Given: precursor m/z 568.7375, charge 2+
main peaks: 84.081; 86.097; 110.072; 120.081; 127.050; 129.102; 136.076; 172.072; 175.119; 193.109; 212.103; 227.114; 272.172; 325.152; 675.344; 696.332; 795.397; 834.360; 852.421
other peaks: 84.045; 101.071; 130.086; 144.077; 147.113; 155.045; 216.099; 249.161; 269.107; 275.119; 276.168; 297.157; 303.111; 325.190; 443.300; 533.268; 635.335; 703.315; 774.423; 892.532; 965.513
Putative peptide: [Carbamidomethyl]-NMMAAC[Propionamide]DPR (highly likely, 85%); alternatively something else (less likely, 15%)
Modified residues: carbamidomethylation on the N-terminus and propionamide on C6 | Precursor error: +2.8 ppm | Intensity explained: 23% | Cleavages seen: 5 of 8 | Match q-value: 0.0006 | Observed mass: 1135.460 Da | Stretches of unproven order: A4-D7
Peak identities: y2+ (272.172), b1+ (172.072), y1+ (175.119), y7+ (834.360), y6+ (703.315), a2+ (275.119), b2+ (303.111), a1+ (144.077)

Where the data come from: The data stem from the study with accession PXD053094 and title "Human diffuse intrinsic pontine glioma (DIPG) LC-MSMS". The sample derives from Homo sapiens. The sample was digested using trypsin. Which instrument and fragmentation? Q Exactive HF and HCD.